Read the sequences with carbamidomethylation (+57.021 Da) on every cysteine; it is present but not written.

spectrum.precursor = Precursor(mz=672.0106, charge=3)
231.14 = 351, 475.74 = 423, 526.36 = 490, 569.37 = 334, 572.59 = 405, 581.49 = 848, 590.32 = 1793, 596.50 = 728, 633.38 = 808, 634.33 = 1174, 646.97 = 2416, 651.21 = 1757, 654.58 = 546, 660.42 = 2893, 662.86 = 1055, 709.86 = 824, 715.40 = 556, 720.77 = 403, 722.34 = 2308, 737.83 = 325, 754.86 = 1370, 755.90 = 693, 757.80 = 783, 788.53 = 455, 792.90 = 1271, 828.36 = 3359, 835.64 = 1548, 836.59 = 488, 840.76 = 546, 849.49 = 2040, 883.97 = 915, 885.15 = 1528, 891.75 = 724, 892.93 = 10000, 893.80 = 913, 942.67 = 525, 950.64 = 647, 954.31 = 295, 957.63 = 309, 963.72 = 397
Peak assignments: y5 = 651.21, y6 = 722.34, y7 = 835.64, y8 = 963.72, y12++ = 709.86, y13++ = 792.90, y14++ = 849.49, y15++ = 885.15, b6 = 596.50, b10++ = 526.36, b11++ = 590.32, b12++ = 646.97, y5-H2O = 633.38, y14-H2O++ = 840.76, b11-H2O++ = 581.49, y16+++ or y5-NH3 = 634.33, y7 iso1 = 836.59
Putative peptide: GGMALR[Label:13C(6)15N(4)]PEQTQLAFDYAK[Label:13C(6)15N(2)] 99%
PTMs: a heavy SILAC label on R6 and a heavy SILAC label on K18 | Mass error: -0.4 ppm | Bond coverage: 8 of 17 | Source protein: Uncharacterized protein (NWMN_0984, A0A0H3KFR4) | Residues: 53-70 | Protein's organism: Staphylococcus aureus

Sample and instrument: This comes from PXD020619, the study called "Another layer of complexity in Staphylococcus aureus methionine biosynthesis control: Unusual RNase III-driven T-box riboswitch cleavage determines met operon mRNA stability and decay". The sample derives from Staphylococcus aureus subsp. aureus str. Newman. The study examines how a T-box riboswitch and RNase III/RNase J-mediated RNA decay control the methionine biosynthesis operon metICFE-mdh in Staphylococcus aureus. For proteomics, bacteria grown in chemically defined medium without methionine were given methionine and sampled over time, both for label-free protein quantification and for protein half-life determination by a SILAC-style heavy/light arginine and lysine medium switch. Sample details: strain: Newman; material: cells; medium: chemically defined medium without methionine; treatment: methionine addition after methionine deprivation; dose: 10 mM methionine. Digest: trypsin. The fragment scans are low resolution (about ±0.5 m/z).